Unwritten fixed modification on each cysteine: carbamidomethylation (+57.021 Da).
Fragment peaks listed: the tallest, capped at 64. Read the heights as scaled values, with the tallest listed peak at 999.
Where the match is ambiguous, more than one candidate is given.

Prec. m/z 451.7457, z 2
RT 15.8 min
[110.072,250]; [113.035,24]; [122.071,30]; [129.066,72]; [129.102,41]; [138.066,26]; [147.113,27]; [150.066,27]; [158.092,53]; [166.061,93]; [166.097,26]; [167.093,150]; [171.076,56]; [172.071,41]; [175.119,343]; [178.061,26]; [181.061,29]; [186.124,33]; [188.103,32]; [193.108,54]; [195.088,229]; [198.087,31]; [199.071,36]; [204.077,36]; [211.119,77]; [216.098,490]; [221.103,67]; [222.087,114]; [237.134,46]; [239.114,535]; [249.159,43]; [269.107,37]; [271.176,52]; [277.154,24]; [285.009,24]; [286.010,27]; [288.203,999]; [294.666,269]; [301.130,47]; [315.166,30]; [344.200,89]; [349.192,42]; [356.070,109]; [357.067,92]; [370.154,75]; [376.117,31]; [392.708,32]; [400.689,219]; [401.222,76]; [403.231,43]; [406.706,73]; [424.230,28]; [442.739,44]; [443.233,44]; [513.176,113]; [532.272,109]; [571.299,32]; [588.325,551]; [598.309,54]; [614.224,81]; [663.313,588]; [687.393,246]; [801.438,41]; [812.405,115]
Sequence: TNVHYIR [0.98]
Modified residues: none
Chemical formula: C40H63N13O11
Precursor error: -0.2 ppm
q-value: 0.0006
Source protein: Myosin 5 (A0A0F7SR07)
Protein positions: 719-725
Taxon: Phaffia rhodozyma
Observed mass: 901.477 Da
Order taken from the database: H4-Y5
Interpreted peaks:
[110.072,250] <immonium H>; [113.035,24] <unknown>; [122.071,30] <unknown>; [129.066,72] <unknown>; [129.102,41] <unknown>; [138.066,26] <unknown>; [147.113,27] <unknown>; [150.066,27] <unknown>; [158.092,53] <y1-NH3+>; [166.061,93] <unknown>; [166.097,26] <unknown>; [167.093,150] <unknown>; [171.076,56] <unknown>; [172.071,41] <unknown>; [175.119,343] <y1+>; [178.061,26] <unknown>; [181.061,29] <unknown>; [186.124,33] <unknown>; [188.103,32] <a2+>; [193.108,54] <unknown>; [195.088,229] <unknown>; [198.087,31] <b2-H2O+>; [199.071,36] <b2-NH3+>; [204.077,36] <unknown>; [211.119,77] <unknown>; [216.098,490] <b2+>; [221.103,67] <unknown>; [222.087,114] <unknown>; [237.134,46] <VH internal>; [239.114,535] <unknown>; [249.159,43] <YI-CO internal>; [269.107,37] <unknown>; [271.176,52] <y2-NH3+>; [277.154,24] <YI internal>; [285.009,24] <unknown>; [286.010,27] <unknown>; [288.203,999] <y2+>; [294.666,269] <y4++>; [301.130,47] <HY internal>; [315.166,30] <b3+>; [344.200,89] <y5++>; [349.192,42] <unknown>; [356.070,109] <unknown>; [357.067,92] <unknown>; [370.154,75] <unknown>; [376.117,31] <unknown>; [392.708,32] <y6-NH3++>; [400.689,219] <unknown>; [401.222,76] <y6++>; [403.231,43] <unknown>; [406.706,73] <unknown>; [424.230,28] <unknown>; [442.739,44] <p-H2O++>; [443.233,44] <p-NH3++>; [513.176,113] <unknown>; [532.272,109] <unknown>; [571.299,32] <y4-NH3+>; [588.325,551] <y4+>; [598.309,54] <unknown>; [614.224,81] <unknown>; [663.313,588] <unknown>; [687.393,246] <y5+>; [801.438,41] <y6+>; [812.405,115] <unknown>

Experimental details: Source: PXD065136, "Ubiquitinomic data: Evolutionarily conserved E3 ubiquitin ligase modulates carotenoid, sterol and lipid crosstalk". The sample material stems from Phaffia rhodozyma. Sample conditions: strain: CBS 6938; material: cells; time: 12 h culture; extract: K-ε-GG ubiquitin remnant peptide enrichment. Digestion was done with trypsin. Acquisition details: instrument Q Exactive HF-X, fragmentation HCD.